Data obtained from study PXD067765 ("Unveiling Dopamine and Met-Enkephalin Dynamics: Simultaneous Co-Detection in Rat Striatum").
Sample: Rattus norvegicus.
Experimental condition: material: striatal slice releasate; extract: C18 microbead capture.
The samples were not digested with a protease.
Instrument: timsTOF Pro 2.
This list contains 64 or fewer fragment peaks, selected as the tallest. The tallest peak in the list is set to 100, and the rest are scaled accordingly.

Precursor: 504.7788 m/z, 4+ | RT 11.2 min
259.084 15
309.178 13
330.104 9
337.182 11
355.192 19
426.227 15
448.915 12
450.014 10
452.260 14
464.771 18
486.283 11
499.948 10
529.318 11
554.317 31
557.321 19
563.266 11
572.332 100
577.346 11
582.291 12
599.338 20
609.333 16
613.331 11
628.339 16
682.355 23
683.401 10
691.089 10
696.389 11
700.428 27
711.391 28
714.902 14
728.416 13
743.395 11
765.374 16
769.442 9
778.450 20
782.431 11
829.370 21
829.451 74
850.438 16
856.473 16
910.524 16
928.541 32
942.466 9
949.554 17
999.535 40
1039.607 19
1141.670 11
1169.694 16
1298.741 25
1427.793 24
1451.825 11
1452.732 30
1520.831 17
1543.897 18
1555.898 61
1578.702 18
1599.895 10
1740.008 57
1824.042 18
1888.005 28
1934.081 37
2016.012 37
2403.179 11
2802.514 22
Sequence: EM(+15.99)AIKEEIKVEKPEKAK, probability 0.99
Chemical formula: C88H154N22O29S; Calculated monoisotopic mass: 2015.0973 Da; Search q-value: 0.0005; Taxon: Rattus norvegicus; Neutral mass: 2015.086 Da; Stretches of unproven order: E1-M2, A3-I4, I8-K9, P13-K17
Peaks accounted for:
mz,ion
572.332,y5+
700.428,y6+
829.451,y7+
928.541,y8+
464.771,y8++
1169.694,y10+
1298.741,y11+
1427.793,y12+
1555.898,y13+
778.450,y13++
1740.008,y15+
554.317,y5-H2O+
683.401,y6-NH3+
910.524,y8-H2O+
1039.607,y9-NH3+
769.442,y13-H2O++
330.104,b3-H2O+
829.370,b7-H2O+
942.466,b8-H2O+
337.182,internal EKP-H2O
355.192,internal EKP
426.227,internal PEKA